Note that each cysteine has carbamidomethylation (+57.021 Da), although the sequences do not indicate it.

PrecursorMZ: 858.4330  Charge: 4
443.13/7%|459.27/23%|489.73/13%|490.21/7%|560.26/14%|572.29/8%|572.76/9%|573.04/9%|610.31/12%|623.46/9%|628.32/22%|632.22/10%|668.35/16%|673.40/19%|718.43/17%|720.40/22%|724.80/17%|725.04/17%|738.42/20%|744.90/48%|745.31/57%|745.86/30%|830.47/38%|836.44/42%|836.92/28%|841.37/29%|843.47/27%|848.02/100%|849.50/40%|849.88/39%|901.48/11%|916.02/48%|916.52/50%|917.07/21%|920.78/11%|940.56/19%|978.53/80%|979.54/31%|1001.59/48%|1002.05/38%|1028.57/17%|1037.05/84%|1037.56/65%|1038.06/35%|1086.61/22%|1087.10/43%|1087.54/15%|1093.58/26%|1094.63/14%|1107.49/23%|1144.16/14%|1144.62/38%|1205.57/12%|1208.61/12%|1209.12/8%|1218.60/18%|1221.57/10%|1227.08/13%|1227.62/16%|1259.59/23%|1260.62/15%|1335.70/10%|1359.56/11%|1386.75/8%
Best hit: SPVSGTVTATNEDVAK[Carbamyl]DPGLINKDPYGSGWIAK
Confidence: 0.85
Calculated monoisotopic mass: 3429.7052 Da
Backbone bonds with an ion: 13 of 32
Measured neutral mass: 3429.703 Da
Residues whose order the peaks leave open: S1-V7, T8-T10, D17-I21, P25-Y26, G27-K33
Explained peaks:
443.13/7% ?|459.27/23% ?|489.73/13% ?|490.21/7% y9^2+|560.26/14% ?|572.29/8% ?|572.76/9% ?|573.04/9% y16^3+ or b12^2+|610.31/12% b7-H2O|623.46/9% ?|628.32/22% b7|632.22/10% ?|668.35/16% y18^3+ or y12^2+|673.40/19% ?|718.43/17% y7|720.40/22% ?|724.80/17% ?|725.04/17% y13^2+ or y20^3+|738.42/20% ?|744.90/48% ?|745.31/57% ?|745.86/30% ?|830.47/38% ?|836.44/42% ?|836.92/28% ?|841.37/29% ?|843.47/27% ?|848.02/100% ?|849.50/40% b17-H2O^2+ or y16-H2O^2+|849.88/39% ?|901.48/11% b10|916.02/48% y17^2+|916.52/50% ?|917.07/21% ?|920.78/11% ?|940.56/19% ?|978.53/80% y9|979.54/31% y9 M+1|1001.59/48% y18^2+|1002.05/38% ?|1028.57/17% ?|1037.05/84% y19^2+|1037.56/65% ?|1038.06/35% ?|1086.61/22% y20^2+|1087.10/43% ?|1087.54/15% ?|1093.58/26% y10|1094.63/14% y10 M+1|1107.49/23% ?|1144.16/14% y21^2+|1144.62/38% b12|1205.57/12% ?|1208.61/12% y22^2+|1209.12/8% ?|1218.60/18% ?|1221.57/10% y11|1227.08/13% b24^2+|1227.62/16% ?|1259.59/23% b13|1260.62/15% b13 M+1|1335.70/10% y12|1359.56/11% ?|1386.75/8% ?

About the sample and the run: Sample species: Acidithiobacillus caldus. The sample: material: planktonic cells. Protease for the digest: trypsin. Instrument: LTQ Orbitrap Elite. Fragment masses are of low resolution, good to about 0.5 m/z.